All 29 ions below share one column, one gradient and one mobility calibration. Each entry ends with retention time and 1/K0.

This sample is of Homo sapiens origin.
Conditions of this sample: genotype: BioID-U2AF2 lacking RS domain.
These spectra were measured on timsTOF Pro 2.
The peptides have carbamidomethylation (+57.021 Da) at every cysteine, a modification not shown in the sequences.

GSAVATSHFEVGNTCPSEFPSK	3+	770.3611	57.5	0.942
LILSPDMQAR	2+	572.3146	59.3	0.908
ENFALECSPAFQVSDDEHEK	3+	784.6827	66.2	0.958
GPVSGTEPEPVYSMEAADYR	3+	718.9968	65.9	0.996
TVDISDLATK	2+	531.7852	56.6	0.887
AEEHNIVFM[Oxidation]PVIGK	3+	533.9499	59.7	0.853
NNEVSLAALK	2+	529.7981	54.8	0.902
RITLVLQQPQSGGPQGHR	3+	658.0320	45.8	0.929
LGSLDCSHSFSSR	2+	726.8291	41.0	1.028
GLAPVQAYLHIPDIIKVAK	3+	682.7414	87.9	0.960
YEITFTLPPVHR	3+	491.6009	74.6	0.814
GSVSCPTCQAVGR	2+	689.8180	33.3	0.965
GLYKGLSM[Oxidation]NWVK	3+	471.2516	60.8	0.794
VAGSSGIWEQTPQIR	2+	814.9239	62.7	1.075
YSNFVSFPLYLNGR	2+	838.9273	88.2	1.090
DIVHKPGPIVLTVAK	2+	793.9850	58.0	1.107
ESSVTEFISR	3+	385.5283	69.4	0.730
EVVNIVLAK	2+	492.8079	60.6	0.858
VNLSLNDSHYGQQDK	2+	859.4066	45.4	1.144
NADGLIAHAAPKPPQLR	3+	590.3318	54.6	0.944
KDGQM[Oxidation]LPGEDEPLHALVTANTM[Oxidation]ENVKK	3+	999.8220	59.2	1.192
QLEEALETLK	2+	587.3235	61.6	0.935
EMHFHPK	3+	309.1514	24.6	0.679
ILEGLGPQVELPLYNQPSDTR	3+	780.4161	88.9	0.993
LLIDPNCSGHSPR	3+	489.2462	44.3	0.852
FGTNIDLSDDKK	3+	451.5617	47.0	0.811
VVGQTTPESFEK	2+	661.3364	42.9	0.974
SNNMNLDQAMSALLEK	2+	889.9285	87.0	1.114
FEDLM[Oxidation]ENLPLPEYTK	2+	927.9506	79.2	1.150